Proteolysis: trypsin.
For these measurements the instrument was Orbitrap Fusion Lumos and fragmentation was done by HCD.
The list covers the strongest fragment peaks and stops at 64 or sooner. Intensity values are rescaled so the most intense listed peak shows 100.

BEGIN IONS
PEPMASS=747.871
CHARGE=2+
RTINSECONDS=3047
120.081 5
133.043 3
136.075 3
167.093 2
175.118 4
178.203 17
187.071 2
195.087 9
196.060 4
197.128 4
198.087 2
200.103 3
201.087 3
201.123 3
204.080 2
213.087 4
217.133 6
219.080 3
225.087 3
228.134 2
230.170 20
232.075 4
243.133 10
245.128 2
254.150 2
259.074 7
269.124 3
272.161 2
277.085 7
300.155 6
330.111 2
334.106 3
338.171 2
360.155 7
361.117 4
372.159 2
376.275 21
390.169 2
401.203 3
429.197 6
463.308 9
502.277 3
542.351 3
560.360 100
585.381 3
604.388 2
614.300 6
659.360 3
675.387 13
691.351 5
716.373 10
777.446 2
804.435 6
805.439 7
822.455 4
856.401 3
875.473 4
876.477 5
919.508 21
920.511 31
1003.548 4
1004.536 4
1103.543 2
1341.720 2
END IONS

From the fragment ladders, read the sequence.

Precursor (2+) at m/z 747.871: neutral mass 1493.727 Da.

Here is the y series, read from the C-terminus and starting from water plus a proton (19.018):
y1 376.275: +357.257 = K(+229.16)
y2 463.308: +87.033 = S
y3 560.360: +97.052 = P
y4 675.387: +115.027 = D
y5 822.455: +147.068 = F
y6 919.508: +97.053 = P
Delta (MH+ - last y): 575.23 = an open gap

b ions, from the N-terminus, starting at a proton (1.007):
b? 187.071: +186.064 = perhaps W, or A + D, or E + G (order unknown)
b? 300.155: +113.084 = L/I
b? 429.197: +129.042 = E

b 429.197 plus y 919.508 differs from the neutral mass plus two protons by 147.04 = M(+15.99)

Sequence with mass gaps: [186.064]LEM(ox)PFDPSK(tmt). Leu and Ile weigh the same, so both are written L.

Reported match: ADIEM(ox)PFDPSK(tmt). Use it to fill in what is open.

186.064 = AD (calculated 186.064)
Whole peptide: calculated 1493.727 Da, measured 1493.727.

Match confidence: 99%
Peak labels: y1 = 376.275 | y2 = 463.308 | y3 = 560.360 | y4 = 675.387 | y5 = 822.455 | y6 = 919.508 | b2 = 187.071 | b3 = 300.155 | b4 = 429.197 | y3-H2O = 542.351 | a3 = 272.161 | a4 = 401.203 | int(DP) = 213.087 | int(PF-CO) = 217.133 | int(IE) = 243.133 | int(PF) = 245.128 | int(EM(ox)-H2O) = 259.074 | int(EM(ox)) = 277.085 | int(PFD) = 360.155 | int(IEM(ox)-H2O) = 372.159 | int(IEM(ox)) = 390.169 | immonium F = 120.081 | whole tag = 230.170